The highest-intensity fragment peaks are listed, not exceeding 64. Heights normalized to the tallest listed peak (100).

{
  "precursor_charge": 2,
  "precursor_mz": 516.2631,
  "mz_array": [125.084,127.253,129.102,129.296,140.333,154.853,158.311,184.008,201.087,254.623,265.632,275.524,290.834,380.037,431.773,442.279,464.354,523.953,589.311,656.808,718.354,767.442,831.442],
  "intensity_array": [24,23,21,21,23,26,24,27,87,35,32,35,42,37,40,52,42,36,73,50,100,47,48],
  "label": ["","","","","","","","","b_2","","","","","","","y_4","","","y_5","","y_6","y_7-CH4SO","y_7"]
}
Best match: AEIEM[Oxidation]GPLR 99%
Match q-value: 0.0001; Stretches of unproven order: A1-E2, G6-R9

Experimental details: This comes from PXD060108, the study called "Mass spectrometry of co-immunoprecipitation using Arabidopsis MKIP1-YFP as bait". Species sampled: Arabidopsis thaliana. Sample details: strain: Col-0; extract: anti-YFP co-immunoprecipitate. The protease here was trypsin. Data acquired on Q Exactive. Where isotope peaks gave a fragment's charge, it was converted to its singly charged m/z.